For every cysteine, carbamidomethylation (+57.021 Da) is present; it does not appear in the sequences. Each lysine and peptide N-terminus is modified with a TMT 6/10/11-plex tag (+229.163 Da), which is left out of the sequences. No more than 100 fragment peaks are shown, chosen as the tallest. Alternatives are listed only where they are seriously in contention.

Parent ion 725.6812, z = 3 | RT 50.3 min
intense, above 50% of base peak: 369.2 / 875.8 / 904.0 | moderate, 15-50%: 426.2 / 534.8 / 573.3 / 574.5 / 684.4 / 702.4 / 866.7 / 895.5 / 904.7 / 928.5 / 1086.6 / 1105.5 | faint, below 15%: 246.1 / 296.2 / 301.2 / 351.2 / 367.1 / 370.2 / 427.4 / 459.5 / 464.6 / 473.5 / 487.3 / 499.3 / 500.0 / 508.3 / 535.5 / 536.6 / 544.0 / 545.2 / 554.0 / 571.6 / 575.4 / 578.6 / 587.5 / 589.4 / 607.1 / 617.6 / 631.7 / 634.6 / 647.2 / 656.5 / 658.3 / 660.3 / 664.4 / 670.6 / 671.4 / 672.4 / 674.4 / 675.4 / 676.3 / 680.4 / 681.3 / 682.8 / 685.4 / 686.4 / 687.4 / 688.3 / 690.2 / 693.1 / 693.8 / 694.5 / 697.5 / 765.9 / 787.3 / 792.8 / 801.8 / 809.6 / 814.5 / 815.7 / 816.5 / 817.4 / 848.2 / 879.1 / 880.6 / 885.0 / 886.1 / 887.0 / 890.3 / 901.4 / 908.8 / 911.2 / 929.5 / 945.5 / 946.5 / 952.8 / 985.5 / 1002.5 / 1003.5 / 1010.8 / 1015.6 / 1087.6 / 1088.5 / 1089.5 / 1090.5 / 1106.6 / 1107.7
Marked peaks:
y3 +PPR 369.2
y4 +G 426.2
y5 +F 573.3
y6 +N 687.4
y7 +E 816.5
y8 +E 945.5
y9 +G 1002.5
y10 +S 1089.5
b1 +A 301.2
b2 +W 487.3
b3 +S 574.5
b4 +Q 702.4
b6 +PE 928.5
b7 +S 1015.6
b8 +A 1086.6
b8++ 544.0
b9++ +S 587.5
b14++ 875.8
b15++ +G 904.0
y3-H2O 351.2
b4-H2O 684.4
b14-H2O++ 866.7
a4 674.4
b13++ or y15++ 801.8
y3 isotope 370.2
y4 isotope 427.4
b3 isotope 575.4
y6 isotope 688.3
y7 isotope 817.4
b6 isotope 929.5
y8 isotope 946.5
y9 isotope 1003.5
b8 isotope 1087.6
y10 isotope 1090.5
Putative peptide: AWSQPESASGEENFGPPR
Assignment confidence: secure
Elemental formula: C92[13C]4H140N25[15N]O32; Theoretical neutral mass: 2174.0232 Da; Share of listed intensity explained: 59%; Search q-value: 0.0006; Precursor neutral mass: 2174.022 Da; Residues whose order the peaks leave open: P5-E6, P16-R18

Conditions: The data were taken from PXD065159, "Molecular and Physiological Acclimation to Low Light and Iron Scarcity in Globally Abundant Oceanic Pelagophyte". The biological material was derived from Pelagomonas calceolata. Sample conditions: strain: CCMP1756; material: cells; medium: Aquil synthetic seawater; mixed conditions: iron replete, deplete and resupply at high and low light, day and night, plus pooled reference; fraction: 4. Protease used: trypsin. The mass spectrometer used was LTQ Orbitrap Velos, with CID as the fragmentation method. Fragment masses are of low resolution, good to about 0.5 m/z.